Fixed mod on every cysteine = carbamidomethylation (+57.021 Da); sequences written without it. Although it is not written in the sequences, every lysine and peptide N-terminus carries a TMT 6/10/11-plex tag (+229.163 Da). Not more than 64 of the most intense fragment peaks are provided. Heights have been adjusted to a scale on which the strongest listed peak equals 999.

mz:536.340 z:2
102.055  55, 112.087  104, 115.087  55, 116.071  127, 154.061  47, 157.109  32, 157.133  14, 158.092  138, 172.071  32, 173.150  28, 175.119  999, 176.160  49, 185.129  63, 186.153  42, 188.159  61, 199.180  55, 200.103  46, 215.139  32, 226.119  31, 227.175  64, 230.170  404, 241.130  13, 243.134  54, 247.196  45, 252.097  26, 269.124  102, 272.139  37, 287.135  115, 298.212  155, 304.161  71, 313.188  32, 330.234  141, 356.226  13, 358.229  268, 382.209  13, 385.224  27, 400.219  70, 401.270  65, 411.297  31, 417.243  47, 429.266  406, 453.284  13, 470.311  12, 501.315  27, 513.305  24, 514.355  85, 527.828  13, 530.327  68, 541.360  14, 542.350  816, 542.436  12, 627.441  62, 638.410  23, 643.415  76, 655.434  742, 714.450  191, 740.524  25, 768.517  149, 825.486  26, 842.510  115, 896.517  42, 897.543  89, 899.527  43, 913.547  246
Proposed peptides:
1) QALLIER - confident
Mods: only the fixed ones; Explained intensity: 79%; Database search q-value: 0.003; From protein: Acidic fibroblast growth factor intracellular-binding protein (FIBP, O43427); Precursor neutral mass: 1070.665 Da; Residues whose order the peaks leave open: none
Peaks accounted for: 175.119 (y1+), 304.161 (y2+), 417.243 (y3+), 530.327 (y4+), 643.415 (y5+), 714.450 (y6+), 358.229 (b1+), 429.266 (b2+), 542.350 (b3+), 655.434 (b4+), 768.517 (b5+), 157.109 (y1-H2O+), 158.092 (y1-NH3+), 287.135 (y2-NH3+), 400.219 (y3-NH3+), 513.305 (y4-NH3+), 638.410 (b4-NH3+), 330.234 (a1+), 401.270 (a2+), 514.355 (a3+), 627.441 (a4+), 740.524 (a5+), 527.828 (p-NH3++), 157.133 (internal AL-CO), 185.129 (internal AL), 199.180 (internal LL-CO), 215.139 (internal IE-CO), 227.175 (internal LL), 243.134 (internal IE), 298.212 (internal ALL), 411.297 (internal ALLI), 102.055 (immonium E), 112.087 (immonium R-NH3), 230.170 (cleaved tag)

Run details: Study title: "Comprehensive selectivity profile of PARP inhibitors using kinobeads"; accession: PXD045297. Taxonomy: Homo sapiens. Sample details: material: lysate mix of HEK293, K-562, HepG2 cells and placenta; method: kinobeads pull-down, TMT labelled. Cleaved with trypsin.